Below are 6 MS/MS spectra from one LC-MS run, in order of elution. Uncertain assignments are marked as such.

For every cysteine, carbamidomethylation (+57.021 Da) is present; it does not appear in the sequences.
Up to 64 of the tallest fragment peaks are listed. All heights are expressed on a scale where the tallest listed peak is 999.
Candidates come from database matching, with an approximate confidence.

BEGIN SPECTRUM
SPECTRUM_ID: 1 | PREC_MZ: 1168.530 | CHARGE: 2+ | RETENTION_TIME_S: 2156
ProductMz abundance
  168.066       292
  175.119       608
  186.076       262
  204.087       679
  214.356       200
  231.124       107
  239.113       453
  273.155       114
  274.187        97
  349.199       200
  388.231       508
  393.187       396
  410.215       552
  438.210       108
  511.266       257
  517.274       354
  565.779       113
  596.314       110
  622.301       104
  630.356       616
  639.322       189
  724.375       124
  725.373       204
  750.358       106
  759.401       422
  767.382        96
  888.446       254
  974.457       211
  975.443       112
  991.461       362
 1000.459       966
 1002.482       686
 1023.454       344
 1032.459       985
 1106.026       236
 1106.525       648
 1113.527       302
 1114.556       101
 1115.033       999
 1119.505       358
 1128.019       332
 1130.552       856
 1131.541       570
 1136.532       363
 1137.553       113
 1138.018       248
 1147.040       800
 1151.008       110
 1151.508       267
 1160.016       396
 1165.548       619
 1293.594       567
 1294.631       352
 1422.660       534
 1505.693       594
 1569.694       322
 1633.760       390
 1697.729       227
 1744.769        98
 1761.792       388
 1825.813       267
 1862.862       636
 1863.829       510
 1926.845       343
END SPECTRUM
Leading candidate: TK[Carbamyl]HTQQM[Oxidation]EQYNEELENVR (prob. 0.75); [Carbamyl]-TKHTQQM[Oxidation]EQYNEELENVR (prob. 0.10)
Fragment matches for the leading candidate: y1 = 175.119, y2 = 274.187, y3 = 388.231, y4 = 517.274, y5 = 630.356, y6 = 759.401, y7 = 888.446, y8 = 1002.482, y9 = 1165.548, y10 = 1293.594, y11 = 1422.660, y12 = 1569.694, y13 = 1697.729, y14 = 1825.813, y15 = 1926.845, y16++ = 1032.459, b2 = 273.155, b3 = 410.215, b4 = 511.266, b5 = 639.322, b6 = 767.382, y12-CH4SO = 1505.693, y15-CH4SO = 1862.862, y16-CH4SO++ = 1000.459, y16-H2O++ = 1023.454, b3-NH3 = 393.187, b5-NH3 = 622.301, b6-NH3 = 750.358, precursor-CH4SO++ = 1136.532, precursor-NH3++ = 1160.016, int HT = 239.113

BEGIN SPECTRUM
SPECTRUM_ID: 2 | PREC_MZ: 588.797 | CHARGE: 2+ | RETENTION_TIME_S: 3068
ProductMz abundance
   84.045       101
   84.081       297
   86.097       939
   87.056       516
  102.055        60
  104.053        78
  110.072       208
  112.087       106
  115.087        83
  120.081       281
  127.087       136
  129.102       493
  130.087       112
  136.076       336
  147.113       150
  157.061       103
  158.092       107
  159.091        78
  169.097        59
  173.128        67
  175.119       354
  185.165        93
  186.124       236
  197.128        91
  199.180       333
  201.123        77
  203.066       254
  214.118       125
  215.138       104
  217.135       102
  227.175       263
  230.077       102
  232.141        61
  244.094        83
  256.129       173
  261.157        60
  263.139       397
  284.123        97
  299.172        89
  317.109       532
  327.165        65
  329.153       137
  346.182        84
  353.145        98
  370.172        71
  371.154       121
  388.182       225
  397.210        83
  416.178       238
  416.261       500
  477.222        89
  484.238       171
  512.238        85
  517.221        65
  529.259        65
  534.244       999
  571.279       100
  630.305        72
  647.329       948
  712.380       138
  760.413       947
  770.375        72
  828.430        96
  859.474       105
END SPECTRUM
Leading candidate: SDNVLLGMNGR picked at isotope +1 (prob. 0.99)
Calculated mass: 1174.5765 Da; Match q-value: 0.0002
Fragment matches: y1 = 175.119, y2 = 232.141, y3 = 346.182, y4 = 477.222, y5 = 534.244, y6 = 647.329, y7 = 760.413, y8 = 859.474, b2 = 203.066, b3 = 317.109, b4 = 416.178, b5 = 529.259, y1-NH3 = 158.092, y3-NH3 = 329.153, y5-NH3 = 517.221, y6-NH3 = 630.305, b5-NH3 = 512.238, a4 = 388.182, int NV-CO = 186.124, int LL-CO = 199.180, int NV = 214.118, int LL = 227.175, int DN = 230.077, immonium L/I = 86.097, immonium N = 87.056, immonium M = 104.053, immonium R-NH3 = 112.087

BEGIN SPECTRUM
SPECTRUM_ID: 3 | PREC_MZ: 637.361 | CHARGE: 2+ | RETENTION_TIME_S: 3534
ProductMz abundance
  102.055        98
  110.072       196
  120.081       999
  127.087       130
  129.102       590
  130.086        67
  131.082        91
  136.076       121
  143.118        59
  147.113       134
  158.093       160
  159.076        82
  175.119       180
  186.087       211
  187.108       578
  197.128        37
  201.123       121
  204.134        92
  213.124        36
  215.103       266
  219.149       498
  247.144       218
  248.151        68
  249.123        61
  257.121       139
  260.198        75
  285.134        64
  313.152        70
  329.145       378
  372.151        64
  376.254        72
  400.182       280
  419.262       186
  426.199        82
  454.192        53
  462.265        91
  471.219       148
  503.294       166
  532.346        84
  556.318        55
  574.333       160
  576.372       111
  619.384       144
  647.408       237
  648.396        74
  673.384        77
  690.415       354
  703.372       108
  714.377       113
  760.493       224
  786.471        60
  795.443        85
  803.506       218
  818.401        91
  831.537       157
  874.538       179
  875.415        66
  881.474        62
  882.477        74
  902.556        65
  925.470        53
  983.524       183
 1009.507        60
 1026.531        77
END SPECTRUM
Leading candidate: DVNAAIASIK[Carbamyl]TK (prob. 0.90)
Calculated mass: 1272.7038 Da; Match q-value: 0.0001
Fragment matches: y1 = 147.113, y3 = 419.262, y4 = 532.346, y5 = 619.384, y6 = 690.415, y7 = 803.506, y8 = 874.538, b2 = 215.103, b3 = 329.145, b4 = 400.182, b5 = 471.219, y1-H2O = 129.102, y1-NH3 = 130.086, y6-NH3 = 673.384, y7-NH3 = 786.471, b5-NH3 = 454.192, a2 = 187.108

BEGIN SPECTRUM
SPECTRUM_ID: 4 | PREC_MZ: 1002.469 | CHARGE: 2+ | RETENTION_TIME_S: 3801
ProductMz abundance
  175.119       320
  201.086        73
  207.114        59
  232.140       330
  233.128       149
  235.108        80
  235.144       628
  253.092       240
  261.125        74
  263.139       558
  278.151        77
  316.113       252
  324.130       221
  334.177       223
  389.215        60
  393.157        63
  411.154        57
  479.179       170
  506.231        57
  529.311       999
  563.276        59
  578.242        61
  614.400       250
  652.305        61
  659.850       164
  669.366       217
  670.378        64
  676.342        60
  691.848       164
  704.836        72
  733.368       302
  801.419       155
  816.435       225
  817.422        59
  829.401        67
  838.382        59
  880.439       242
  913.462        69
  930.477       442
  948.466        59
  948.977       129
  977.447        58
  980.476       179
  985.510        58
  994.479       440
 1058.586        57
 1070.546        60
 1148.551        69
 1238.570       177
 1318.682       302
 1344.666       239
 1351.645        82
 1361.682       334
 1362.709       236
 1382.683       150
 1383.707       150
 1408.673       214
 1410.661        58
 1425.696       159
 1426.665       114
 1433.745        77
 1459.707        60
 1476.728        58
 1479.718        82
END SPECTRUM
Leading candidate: DHASIQINFAEVDETTGR picked at isotope +1 (prob. 0.85); DHASIQ[Deamidated]INFAEVDETTGR (prob. 0.05)
Calculated mass: 2001.9392 Da; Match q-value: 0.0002
Fragment matches for the leading candidate: y1 = 175.119, y2 = 232.140, y5 = 563.276, y9 = 977.447, y11 = 1238.570, y12 = 1351.645, y13 = 1479.718, b2 = 253.092, b3 = 324.130, b6 = 652.305, b4-H2O = 393.157, b5-H2O = 506.231

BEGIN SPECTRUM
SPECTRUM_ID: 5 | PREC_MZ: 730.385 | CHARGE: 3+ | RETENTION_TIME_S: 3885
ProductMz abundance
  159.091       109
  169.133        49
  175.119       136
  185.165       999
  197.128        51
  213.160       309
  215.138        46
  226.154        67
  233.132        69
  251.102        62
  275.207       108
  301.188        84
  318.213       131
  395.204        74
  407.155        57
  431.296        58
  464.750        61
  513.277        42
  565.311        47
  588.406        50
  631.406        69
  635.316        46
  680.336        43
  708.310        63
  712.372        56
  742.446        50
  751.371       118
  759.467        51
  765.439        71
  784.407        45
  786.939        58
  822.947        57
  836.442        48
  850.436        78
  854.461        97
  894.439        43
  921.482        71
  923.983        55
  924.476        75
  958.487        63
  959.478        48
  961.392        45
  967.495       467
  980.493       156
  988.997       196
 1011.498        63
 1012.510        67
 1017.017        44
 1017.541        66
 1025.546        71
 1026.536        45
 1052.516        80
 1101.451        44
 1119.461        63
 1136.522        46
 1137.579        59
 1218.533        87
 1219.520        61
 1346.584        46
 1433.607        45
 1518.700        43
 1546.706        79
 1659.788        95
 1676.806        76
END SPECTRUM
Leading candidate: LVSSDDVGRDEASVQSLLK[Carbamyl]K (prob. 0.35)
Fragment matches: y2 = 318.213, y3 = 431.296, y5 = 631.406, y6 = 759.467, y14++ = 786.939, y18++ = 988.997, b2 = 213.160, y2-NH3 = 301.188, y6-NH3 = 742.446, y18-NH3++ = 980.493, a2 = 185.165

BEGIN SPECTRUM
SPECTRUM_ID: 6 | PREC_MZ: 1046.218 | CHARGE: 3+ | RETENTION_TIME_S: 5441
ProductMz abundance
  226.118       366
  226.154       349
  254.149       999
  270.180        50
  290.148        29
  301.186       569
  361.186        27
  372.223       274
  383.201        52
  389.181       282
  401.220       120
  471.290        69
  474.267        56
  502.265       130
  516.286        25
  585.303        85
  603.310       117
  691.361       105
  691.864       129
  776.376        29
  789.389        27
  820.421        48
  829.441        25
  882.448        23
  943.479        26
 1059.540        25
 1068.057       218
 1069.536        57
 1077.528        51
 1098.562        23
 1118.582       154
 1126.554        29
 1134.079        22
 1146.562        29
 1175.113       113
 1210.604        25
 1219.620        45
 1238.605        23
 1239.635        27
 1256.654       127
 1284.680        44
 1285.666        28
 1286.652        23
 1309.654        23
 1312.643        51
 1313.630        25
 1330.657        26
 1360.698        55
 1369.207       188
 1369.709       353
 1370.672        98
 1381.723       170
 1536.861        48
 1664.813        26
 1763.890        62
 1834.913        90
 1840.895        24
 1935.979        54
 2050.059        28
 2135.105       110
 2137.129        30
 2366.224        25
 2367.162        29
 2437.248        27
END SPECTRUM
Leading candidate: VVAVIGAVVDVQFDDN[Deamidated]LPPMLNALEVQNR (prob. 0.30); VVAVIGAVVDVQ[Deamidated]FDDNLPPMLNALEVQNR (prob. 0.05); VVAVIGAVVDVQFDDNLPPMLNALEVQNR picked at isotope +1 (prob. 0.05)
Fragment matches for the leading candidate: y4 = 516.286, y7 = 829.441, y8 = 943.479, y11 = 1284.680, y12 = 1381.723, y12++ = 691.361, b3 = 270.180, y10-H2O++ = 585.303, b18-H2O = 1834.913, y12++ iso1 = 691.864

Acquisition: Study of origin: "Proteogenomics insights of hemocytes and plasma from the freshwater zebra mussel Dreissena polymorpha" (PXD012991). Organism: Dreissena polymorpha. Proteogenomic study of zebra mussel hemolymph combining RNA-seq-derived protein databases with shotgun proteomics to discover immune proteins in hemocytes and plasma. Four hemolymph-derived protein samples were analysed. The digestion used trypsin. The mass spectrometer used for acquisition was Q Exactive.